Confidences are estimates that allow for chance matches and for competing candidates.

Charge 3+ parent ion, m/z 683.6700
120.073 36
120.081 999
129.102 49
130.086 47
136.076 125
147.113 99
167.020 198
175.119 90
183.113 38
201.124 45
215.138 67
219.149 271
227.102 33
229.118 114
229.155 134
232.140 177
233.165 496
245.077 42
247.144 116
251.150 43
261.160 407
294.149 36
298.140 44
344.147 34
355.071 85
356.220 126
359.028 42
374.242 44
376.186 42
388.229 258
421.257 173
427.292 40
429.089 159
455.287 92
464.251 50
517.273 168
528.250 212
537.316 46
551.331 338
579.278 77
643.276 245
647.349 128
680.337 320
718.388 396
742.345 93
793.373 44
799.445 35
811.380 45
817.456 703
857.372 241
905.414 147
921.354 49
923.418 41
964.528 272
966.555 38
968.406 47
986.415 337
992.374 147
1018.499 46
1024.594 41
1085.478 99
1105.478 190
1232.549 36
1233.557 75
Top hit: HLGIPEAVFVEDVDSFM[Oxidation]K (secure)
Modified residues: oxidation on M17; Molecular formula: C93H141N21O29S; Monoisotopic mass: 2047.9925 Da; Error: -2.1 ppm; Explained intensity: 55%; Species: Homo sapiens; Precursor neutral mass: 2047.988 Da
Matched peaks:
y(1)	147.113
y(2)	294.149
y(4)	528.250
y(5)	643.276
y(6)	742.345
y(7)	857.372
y(8)	986.415
y(9)	1085.478
y(10)	1232.549
b(2)	251.150
b(4)	421.257
b(6)	647.349
b(7)	718.388
b(8)	817.456
b(9)	964.528
y(1)-18	129.102
y(1)-17	130.086
y(4)-64	464.251
y(5)-64	579.278
y(7)-64	793.373
y(8)-18	968.406
b(8)-18	799.445
internal-VE-28	201.124
internal-VF-28	219.149
internal-PE	227.102
internal-VE	229.118
internal-ED	245.077
internal-VF	247.144
internal-PEA	298.140
internal-VED	344.147
internal-FVE	376.186
immonium F	120.081

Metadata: This one is from Homo sapiens. Fragmentation: HCD.